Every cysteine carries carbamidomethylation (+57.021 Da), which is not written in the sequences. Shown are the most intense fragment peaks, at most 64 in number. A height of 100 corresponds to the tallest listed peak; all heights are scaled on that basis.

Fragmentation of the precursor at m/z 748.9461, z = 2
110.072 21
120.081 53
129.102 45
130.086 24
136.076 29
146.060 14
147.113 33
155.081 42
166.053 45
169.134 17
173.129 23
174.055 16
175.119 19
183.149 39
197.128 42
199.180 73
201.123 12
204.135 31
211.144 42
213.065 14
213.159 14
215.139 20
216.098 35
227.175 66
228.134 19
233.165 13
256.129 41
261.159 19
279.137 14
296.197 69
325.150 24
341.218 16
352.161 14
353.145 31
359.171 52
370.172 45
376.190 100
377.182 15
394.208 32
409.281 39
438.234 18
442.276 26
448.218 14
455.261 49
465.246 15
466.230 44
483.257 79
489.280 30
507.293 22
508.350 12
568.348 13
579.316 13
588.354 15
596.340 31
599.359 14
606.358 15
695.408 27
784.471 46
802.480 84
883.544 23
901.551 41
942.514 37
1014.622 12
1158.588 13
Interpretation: PGTNLIVPVVLW[Trp->Kynurenin]GK 90%
Modified residues: oxidation to kynurenine on W12
Elemental formula: C71H117N17O18
Calculated mass: 1495.8763 Da
Mass error: +0.9 ppm
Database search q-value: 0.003
Measured neutral mass: 1495.878 Da
Order not shown by the fragments: P1-G2, P8-V9
Annotated peaks:
  129.102 y1-H2O
  130.086 y1-NH3
  147.113 y1
  155.081 b2
  204.135 y2
  228.134 a3
  256.129 b3
  296.197 int. VPV
  341.218 int. NLI
  352.161 b4-H2O
  353.145 b4-NH3
  370.172 b4
  377.182 y3-NH3
  394.208 y3
  409.281 int. IVPV
  455.261 a5
  465.246 b5-H2O
  466.230 b5-NH3
  483.257 b5
  489.280 y4-H2O
  507.293 y4
  568.348 a6
  579.316 b6-NH3
  596.340 b6
  599.359 int. PVVLW[Trp->Kynurenin]
  606.358 y5
  695.408 b7
  802.480 y7
  901.551 y8

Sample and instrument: Organisms in this study: Spodoptera frugiperda and Trichoplusia ni. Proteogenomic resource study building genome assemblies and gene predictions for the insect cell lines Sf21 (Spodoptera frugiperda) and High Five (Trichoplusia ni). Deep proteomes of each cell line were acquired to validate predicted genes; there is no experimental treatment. Recorded for this sample: strain: Sf21; material: cells; extract: tryptic peptides, high pH reversed-phase prefractionated; method: MaxQuant Andromeda peak list, HCD FTMS. Proteins were proteolysed with trypsin. The peak lists were processed by MaxQuant, which moves fragments of known charge to their 1+ m/z.